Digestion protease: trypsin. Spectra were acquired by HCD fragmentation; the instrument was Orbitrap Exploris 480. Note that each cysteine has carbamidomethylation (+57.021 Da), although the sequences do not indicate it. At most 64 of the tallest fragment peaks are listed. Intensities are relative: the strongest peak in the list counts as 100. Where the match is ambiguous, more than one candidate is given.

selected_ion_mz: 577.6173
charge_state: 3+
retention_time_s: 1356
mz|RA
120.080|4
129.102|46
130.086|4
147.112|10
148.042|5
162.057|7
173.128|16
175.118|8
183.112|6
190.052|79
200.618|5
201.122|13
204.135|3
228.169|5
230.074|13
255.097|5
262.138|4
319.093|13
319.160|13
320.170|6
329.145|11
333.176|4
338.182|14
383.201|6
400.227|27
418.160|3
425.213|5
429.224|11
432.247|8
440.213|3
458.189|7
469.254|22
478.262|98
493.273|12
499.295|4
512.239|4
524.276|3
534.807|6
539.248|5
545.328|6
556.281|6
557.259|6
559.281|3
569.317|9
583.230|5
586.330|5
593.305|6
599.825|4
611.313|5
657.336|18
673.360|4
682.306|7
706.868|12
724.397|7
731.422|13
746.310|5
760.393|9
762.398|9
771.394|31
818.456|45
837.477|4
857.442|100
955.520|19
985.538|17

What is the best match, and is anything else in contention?
[+42.0106]-M[+15.9949]EVDNVKPSSSVPQR
ID confidence: near certain, 99%

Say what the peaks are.
175.118 -> y1, 400.227 -> y3, 200.618 -> y3++, 499.295 -> y4, 586.330 -> y5, 673.360 -> y6, 760.393 -> y7, 857.442 -> y8, 429.224 -> y8++, 985.538 -> y9, 493.273 -> y9++, 599.825 -> y11++, 657.336 -> y12++, 706.868 -> y13++, 771.394 -> y14++, 190.052 -> b1, 319.093 -> b2, 418.160 -> b3, 383.201 -> y3-NH3, 762.398 -> y14-H2O++, 255.097 -> b2-CH4SO, 583.230 -> b5-CH4SO, 162.057 -> a1, 556.281 -> precursor-CH4SO+++, 228.169 -> internal VK, 230.074 -> internal DN, 329.145 -> internal VDN

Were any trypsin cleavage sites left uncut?
None present.

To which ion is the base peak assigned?
m/z 857.442 is due to y8, that is, the last 8 residues (PSSSVPQR), charge 1+.